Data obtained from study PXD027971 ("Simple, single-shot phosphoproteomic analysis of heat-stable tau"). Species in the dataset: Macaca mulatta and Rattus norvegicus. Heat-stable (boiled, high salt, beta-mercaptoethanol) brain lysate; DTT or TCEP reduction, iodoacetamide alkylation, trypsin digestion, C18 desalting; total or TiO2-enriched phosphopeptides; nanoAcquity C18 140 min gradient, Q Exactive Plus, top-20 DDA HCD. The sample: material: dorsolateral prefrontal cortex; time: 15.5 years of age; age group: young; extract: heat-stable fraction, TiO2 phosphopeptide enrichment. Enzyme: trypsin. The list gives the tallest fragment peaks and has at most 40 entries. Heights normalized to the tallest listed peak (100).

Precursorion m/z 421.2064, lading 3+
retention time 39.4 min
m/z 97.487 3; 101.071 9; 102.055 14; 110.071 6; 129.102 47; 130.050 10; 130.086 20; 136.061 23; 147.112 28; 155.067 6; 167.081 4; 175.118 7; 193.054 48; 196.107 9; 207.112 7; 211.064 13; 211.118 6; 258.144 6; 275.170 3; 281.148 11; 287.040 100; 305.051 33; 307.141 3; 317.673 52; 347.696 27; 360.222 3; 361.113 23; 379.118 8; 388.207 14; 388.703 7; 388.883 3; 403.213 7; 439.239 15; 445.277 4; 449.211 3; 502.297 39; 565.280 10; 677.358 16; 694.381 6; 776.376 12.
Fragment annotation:
ion	m/z
y_1 +K	147.11
y_2 +Q	275.17
y_4 +GL	445.28
y_5 +G	502.30
b_5	439.24
y_1-H2O	129.10
y_1-NH3	130.09
y_2-NH3	258.14
b_2-NH3	211.12
b_7-H3PO4	565.28
b_10-H3PO4	776.38
Q immonium	101.07
Candidate sequences:
  ARGPGGS[Phospho]PGGLQK (firm)
Elemental formula: C49H85N18O19P | Monoisotopic mass: 1260.5976 Da | Precursor mass error: -0.2 ppm | Precursor neutral mass: 1260.597 Da